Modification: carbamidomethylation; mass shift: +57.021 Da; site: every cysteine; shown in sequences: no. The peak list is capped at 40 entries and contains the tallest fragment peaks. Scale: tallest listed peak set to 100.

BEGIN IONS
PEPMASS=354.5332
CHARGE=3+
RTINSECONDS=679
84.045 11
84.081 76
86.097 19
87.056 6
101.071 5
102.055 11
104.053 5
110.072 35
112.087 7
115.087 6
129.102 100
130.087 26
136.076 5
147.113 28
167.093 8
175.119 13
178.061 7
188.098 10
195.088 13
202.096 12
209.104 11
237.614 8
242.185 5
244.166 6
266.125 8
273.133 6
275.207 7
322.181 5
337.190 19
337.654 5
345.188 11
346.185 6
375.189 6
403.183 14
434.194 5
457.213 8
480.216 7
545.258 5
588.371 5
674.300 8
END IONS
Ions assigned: y1-18 (129.102), imm. K-17 (84.081), imm. H (110.072), y1 (147.113), y1-17 (130.087), imm. L/I (86.097), b4 (403.183), b2 (195.088), b4(2+) (202.096), imm. E (102.055), imm. E-18 (84.045), b5(2+) (237.614), b3 (266.125), b7 (674.300), a2 (167.093), y2 (275.207), b6(2+) (273.133), a4 (375.189), y5 (588.371), b6 (545.258), b7(2+) (337.654)
Candidates: {"GHAHAAEIKK": "firm, 99%"}
Modifications: none; Formula: C46H76N16O13; Calculated monoisotopic mass: 1060.5778 Da; Mass error: -0.0 ppm; Share of listed intensity explained: 74%; Organism: Homo sapiens; Residues whose order the peaks leave open: G1-H2

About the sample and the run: The sample derives from Homo sapiens. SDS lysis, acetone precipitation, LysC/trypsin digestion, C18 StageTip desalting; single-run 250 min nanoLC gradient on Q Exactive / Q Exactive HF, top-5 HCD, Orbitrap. Recorded for this sample: material: high-grade serous ovarian tumour tissue; clinical group: high-grade serous ovarian cancer. Cleaved with trypsin. Fragmentation by HCD.